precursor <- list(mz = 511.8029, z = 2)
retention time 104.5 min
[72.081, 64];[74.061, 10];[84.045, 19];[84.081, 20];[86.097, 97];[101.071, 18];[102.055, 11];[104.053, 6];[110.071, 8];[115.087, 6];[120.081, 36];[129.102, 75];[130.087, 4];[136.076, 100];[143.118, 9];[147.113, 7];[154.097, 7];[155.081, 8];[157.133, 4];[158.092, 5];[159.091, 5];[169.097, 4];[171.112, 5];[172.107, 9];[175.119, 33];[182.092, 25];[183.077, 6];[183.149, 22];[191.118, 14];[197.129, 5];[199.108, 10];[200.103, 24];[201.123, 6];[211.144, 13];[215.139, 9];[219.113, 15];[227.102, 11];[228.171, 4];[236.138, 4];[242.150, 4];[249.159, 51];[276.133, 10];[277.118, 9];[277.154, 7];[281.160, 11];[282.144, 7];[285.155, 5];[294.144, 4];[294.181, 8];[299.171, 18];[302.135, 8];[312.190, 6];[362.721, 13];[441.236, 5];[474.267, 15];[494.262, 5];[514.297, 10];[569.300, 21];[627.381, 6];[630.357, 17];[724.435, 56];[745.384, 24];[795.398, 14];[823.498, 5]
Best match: QAVPLLRPE (confident)
Modifications: none; Monoisotopic mass: 1021.5920 Da; Explained intensity: 38%; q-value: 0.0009; Neutral mass: 1021.591 Da; Termini: one end was not made by the enzyme; Residues the ladder does not order: Q1-A2, L6-E9
Fragment annotation: 72.081 -> immonium V, 84.045 -> immonium E-H2O, 86.097 -> immonium L/I, 101.071 -> a1, 102.055 -> immonium E, 172.107 -> a2, 182.092 -> b2-H2O, 183.077 -> b2-NH3, 200.103 -> b2, 227.102 -> y2-H2O, 281.160 -> b3-H2O, 282.144 -> b3-NH3, 299.171 -> b3, 362.721 -> y6++, 514.297 -> y4, 627.381 -> y5, 724.435 -> y6, 823.498 -> y7

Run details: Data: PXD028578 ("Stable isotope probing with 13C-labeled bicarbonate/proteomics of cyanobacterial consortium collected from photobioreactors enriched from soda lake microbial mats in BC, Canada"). Recorded for this sample: organism: cyanobacterial consortium (Candidatus Phormidium alkaliphilum with heterotrophic bacteria); material: cell pellet; treatment: 13C-bicarbonate (2% 13C); setting: stirred photobioreactor, 16:8 h light:dark. The protease used was trypsin. Acquired on Q Exactive with HCD.